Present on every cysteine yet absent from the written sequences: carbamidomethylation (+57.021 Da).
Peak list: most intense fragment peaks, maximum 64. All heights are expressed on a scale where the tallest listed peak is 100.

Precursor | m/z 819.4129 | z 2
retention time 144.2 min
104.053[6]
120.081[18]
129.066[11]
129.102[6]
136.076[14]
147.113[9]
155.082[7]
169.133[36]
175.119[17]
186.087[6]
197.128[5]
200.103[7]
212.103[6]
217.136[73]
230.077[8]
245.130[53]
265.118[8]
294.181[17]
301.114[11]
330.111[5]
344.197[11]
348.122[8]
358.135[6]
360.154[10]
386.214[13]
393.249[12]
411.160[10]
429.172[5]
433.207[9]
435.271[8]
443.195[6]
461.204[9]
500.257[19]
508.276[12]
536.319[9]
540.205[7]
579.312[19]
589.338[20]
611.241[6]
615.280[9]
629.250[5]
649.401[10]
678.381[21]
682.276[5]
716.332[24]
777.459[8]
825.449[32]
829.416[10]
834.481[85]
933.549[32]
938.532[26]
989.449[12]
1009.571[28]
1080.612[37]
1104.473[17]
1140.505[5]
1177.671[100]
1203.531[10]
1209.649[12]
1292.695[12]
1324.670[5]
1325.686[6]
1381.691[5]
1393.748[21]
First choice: AGAGGDEAALFVADVFK (99%)
Precursor error: +1.0 ppm
Share of listed intensity explained: 33%
Bonds covered: 15 of 16
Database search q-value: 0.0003
Assignments: 120.081: imm. F; 129.066: b(2); 129.102: y(1)-H2O; 147.113: y(1); 186.087: int GAG; 200.103: b(3); 230.077: int GGD; 294.181: y(2); 301.114: int AGGD; 393.249: y(3); 411.160: b(6)-H2O; 429.172: b(6); 433.207: int FVAD; 508.276: y(4); 540.205: b(7)-H2O; 579.312: y(5); 611.241: b(8)-H2O; 629.250: b(8); 678.381: y(6); 682.276: b(9)-H2O; 825.449: y(7); 938.532: y(8); 1009.571: y(9); 1080.612: y(10); 1209.649: y(11); 1324.670: y(12); 1381.691: y(13)
Apparently also in the isolation window: IMTDPFVGQLTFIR/2 at m/z 819.44, with 175.119: y(1); 245.130: b(2); 435.271: y(3); 461.204: b(4); 536.319: y(4); 649.401: y(5); 777.459: y(6); 834.481: y(7); 933.549: y(8); 1177.671: y(10); 1292.695: y(11); 1393.748: y(12)

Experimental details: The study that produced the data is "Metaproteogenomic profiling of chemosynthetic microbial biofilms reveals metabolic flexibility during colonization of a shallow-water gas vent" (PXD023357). The sample: organism: microbial mat metagenome (Epsilon- and Gammaproteobacteria); material: filamentous microbial biofilm; setting: shallow-water marine gas vent, about 3 m depth; extract: total protein, Laemmli buffer and urea, in-gel trypsin digest; method: label-free nanoLC-MS/MS, C18, Q Exactive HF, data-dependent acquisition. Proteolytic enzyme: trypsin.